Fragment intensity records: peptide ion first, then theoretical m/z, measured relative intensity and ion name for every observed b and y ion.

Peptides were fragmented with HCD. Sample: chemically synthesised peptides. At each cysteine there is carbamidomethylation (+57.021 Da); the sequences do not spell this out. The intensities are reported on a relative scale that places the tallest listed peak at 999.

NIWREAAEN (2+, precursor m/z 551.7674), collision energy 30
133.061[679] "y1"
228.134[240] "b2"
262.103[50] "y2"
385.701[30] "b6++"
421.219[50] "b7++"
570.315[40] "b4"
689.321[110] "y6"
699.357[60] "b5"
770.394[270] "b6"
841.432[410] "b7"
875.401[999] "y7"
970.474[539] "b8"

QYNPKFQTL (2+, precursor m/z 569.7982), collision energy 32
132.102[443] "y1"
233.150[773] "y2"
292.129[350] "b2"
361.208[62] "y3"
367.216[21] "y6++"
389.698[41] "b6++"
406.172[206] "b3"
503.225[62] "b4"
504.251[41] "b8++"
508.277[62] "y4"
636.372[227] "y5"
733.424[999] "y6"
778.388[237] "b6"
847.467[422] "y7"
906.447[103] "b7"
1007.495[21] "b8"
1010.531[41] "y8"

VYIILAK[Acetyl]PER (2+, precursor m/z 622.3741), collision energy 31
175.119[70] "y1"
263.139[939] "b2"
321.682[10] "y5++"
376.223[450] "b3"
378.224[70] "y6++"
401.214[310] "y3"
434.766[20] "y7++"
489.307[120] "b4"
571.320[300] "y4"
602.391[20] "b5"
642.357[829] "y5"
673.428[10] "b6"
755.441[999] "y6"
868.525[849] "y7"
981.609[490] "y8"
1144.672[40] "y9"

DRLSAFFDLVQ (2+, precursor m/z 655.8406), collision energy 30
147.076[909] "y1"
246.145[300] "y2"
385.219[20] "b3"
419.216[30] "b7++"
472.251[30] "b4"
476.730[90] "b8++"
533.272[20] "b9++"
543.289[70] "b5"
690.357[200] "b6"
837.425[100] "b7"
952.452[999] "b8"
1065.536[619] "b9"
1164.605[509] "b10"

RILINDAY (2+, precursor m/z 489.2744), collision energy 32
182.081[370] "y1"
253.118[40] "y2"
270.192[20] "b2"
363.219[30] "b6++"
383.277[190] "b3"
496.361[180] "b4"
610.404[120] "b5"
725.430[999] "b6"
796.468[250] "b7"

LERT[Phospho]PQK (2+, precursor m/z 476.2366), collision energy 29
147.113[999] "y1"
243.134[110] "b2"
275.171[70] "y2"
372.224[939] "y3"
399.235[150] "b3"
403.184[80] "b6++"
580.249[529] "b4"
709.339[110] "y5"
805.360[549] "b6"
838.382[80] "y6"

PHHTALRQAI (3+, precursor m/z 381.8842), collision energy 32
132.102[230] "y1"
186.593[80] "b3++"
203.139[50] "y2"
235.119[999] "b2"
237.116[130] "b4++"
272.635[40] "b5++"
331.198[30] "y3"
372.178[240] "b3"
407.228[110] "b7++"
455.267[90] "y8++"
471.257[130] "b8++"
473.226[50] "b4"
487.299[330] "y4"
506.775[80] "b9++"
523.796[50] "y9++"
544.263[30] "b5"
600.383[500] "y5"
671.420[430] "y6"
772.468[390] "y7"
813.448[10] "b7"
909.526[130] "y8"

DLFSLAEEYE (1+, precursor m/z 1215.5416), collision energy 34
148.060[177] "y1"
229.118[999] "b2"
311.124[483] "y2"
376.187[741] "b3"
440.166[48] "y3"
463.219[677] "b4"
569.209[32] "y4"
576.303[177] "b5"
640.246[16] "y5"
647.340[290] "b6"
776.383[113] "b7"
905.425[32] "b8"

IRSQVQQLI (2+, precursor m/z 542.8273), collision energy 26
132.102[150] "y1"
245.186[260] "y2"
270.192[40] "b2"
292.679[30] "b5++"
356.709[250] "b6++"
373.245[70] "y3"
420.738[729] "b7++"
477.280[280] "b8++"
485.283[80] "b4"
486.285[10] "y8++"
501.303[20] "y4"
584.352[330] "b5"
712.410[430] "b6"
840.469[999] "b7"
953.553[250] "b8"

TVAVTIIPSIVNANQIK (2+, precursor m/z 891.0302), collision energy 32
147.113[40] "y1"
201.123[230] "b2"
272.160[420] "b3"
371.229[80] "b4"
388.255[20] "y3"
450.269[80] "y8++"
472.277[80] "b5"
502.298[70] "y4"
542.311[40] "y10++"
573.336[70] "y5"
585.361[70] "b6"
687.378[130] "y6"
698.445[10] "b7"
786.447[80] "y7"
899.531[20] "y8"
986.563[30] "y9"
1083.616[999] "y10"
1196.700[290] "y11"
1309.784[70] "y12"
1410.832[110] "y13"
1509.900[10] "y14"

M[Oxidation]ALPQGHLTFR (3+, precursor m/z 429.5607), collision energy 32
175.119[160] "y1"
219.080[150] "b2"
322.187[60] "y2"
332.164[130] "b3"
337.193[130] "y5++"
365.703[100] "y6++"
423.235[290] "y3"
429.217[30] "b4"
429.733[100] "y7++"
478.259[999] "y8++"
534.801[80] "y9++"
536.319[400] "y4"
614.297[20] "b6"
673.378[120] "y5"
730.399[509] "y6"
858.458[190] "y7"
955.511[80] "y8"

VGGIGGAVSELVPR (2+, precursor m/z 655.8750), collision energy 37
157.097[90] "b2"
175.119[40] "y1"
214.119[290] "b3"
272.172[210] "y2"
327.203[10] "b4"
371.240[50] "y3"
484.324[100] "y4"
512.283[20] "b7"
613.367[50] "y5"
700.399[320] "y6"
799.467[230] "y7"
870.504[110] "y8"
927.526[260] "y9"
984.547[999] "y10"
1097.631[30] "y11"
1154.653[30] "y12"
1211.674[70] "y13"